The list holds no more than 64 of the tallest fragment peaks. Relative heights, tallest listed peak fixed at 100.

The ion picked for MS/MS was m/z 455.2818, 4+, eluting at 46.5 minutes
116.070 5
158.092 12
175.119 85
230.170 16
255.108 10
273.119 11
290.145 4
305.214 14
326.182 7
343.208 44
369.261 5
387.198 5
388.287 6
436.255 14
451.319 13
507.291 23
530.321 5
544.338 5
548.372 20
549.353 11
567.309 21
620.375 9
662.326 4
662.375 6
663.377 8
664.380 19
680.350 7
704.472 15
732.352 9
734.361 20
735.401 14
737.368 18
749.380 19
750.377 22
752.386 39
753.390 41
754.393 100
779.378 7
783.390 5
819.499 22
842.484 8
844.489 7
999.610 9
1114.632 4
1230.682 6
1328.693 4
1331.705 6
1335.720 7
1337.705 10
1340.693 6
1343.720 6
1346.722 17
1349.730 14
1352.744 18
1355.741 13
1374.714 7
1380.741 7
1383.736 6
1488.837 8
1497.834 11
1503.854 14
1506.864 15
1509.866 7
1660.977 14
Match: [TMTpro]-K[TMTpro]FDDRPK[TMTpro]
Certainty: 90%
PTMs: a TMTpro tag on the N-terminus, a TMTpro tag on K1 and a TMTpro tag on K7
Calculated monoisotopic mass: 1817.0981 Da
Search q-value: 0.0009
Source protein: FMR1-interacting protein NUFIP2 (Nufip2, Q5F2E7)
Organism: Mus musculus
Fragment annotation: 305.214 tag ion, 369.261 b1 2+, 451.319 y1, 548.372 y2, 704.472 y3, 819.499 y4, 999.610 b3, 1114.632 b4

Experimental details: Species sampled: Mus musculus. Sample conditions: material: chondrocytes; extract: total protein (unenriched); fraction: 02. Proteins were proteolysed with trypsin. Measured on Orbitrap Fusion Lumos.